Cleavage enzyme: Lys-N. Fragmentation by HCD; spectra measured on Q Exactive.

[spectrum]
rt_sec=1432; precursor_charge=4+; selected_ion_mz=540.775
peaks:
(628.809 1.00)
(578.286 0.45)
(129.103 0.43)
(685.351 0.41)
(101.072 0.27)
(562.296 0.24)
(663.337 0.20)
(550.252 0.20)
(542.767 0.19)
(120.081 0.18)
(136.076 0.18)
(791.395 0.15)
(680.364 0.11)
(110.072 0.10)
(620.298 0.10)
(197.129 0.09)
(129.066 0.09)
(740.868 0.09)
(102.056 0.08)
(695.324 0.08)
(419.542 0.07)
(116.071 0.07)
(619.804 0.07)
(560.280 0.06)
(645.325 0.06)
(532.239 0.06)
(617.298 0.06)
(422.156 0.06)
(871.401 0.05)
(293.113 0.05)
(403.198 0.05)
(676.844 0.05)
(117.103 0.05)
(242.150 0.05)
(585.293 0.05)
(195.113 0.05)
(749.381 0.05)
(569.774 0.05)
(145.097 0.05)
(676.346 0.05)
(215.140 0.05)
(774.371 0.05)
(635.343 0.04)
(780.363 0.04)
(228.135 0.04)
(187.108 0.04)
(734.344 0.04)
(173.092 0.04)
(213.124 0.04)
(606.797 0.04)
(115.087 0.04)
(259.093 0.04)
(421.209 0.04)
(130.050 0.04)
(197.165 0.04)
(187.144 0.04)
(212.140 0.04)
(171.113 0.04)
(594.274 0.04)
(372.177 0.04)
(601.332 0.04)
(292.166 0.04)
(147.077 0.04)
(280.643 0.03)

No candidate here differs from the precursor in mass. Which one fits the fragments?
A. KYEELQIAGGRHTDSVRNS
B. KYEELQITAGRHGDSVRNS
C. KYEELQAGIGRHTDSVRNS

B.

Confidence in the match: 99%
Peak labels: immonium Q at 101.072, immonium E at 102.056, immonium H at 110.072, AG internal at 129.066, immonium Y at 136.076, TA-CO internal at 145.097, TA internal at 173.092, SV internal at 187.108, IT-CO internal at 187.144, IT-H2O internal at 197.129, IT internal at 215.140, LQ internal at 242.150, EE internal at 259.093, b2+ at 292.166, YE internal at 293.113, EEL internal at 372.177, b3-H2O+ at 403.198, y12+++ at 419.542, b3+ at 421.209, YEE internal at 422.156, b4-H2O+ at 532.239, y10++ at 542.767, b4+ at 550.252, y5+ at 562.296, y11-NH3++ at 569.774, y11++ at 578.286, y12-H2O++ at 619.804, y12-NH3++ at 620.298, y12++ at 628.809, a5+ at 635.343, b5-H2O+ at 645.325, b5+ at 663.337, y13-H2O++ at 676.346, y13-NH3++ at 676.844, y13++ at 685.351, y7+ at 734.344, y14-NH3++ at 740.868, y14++ at 749.381, b6-NH3+ at 774.371, b6+ at 791.395, y8+ at 871.401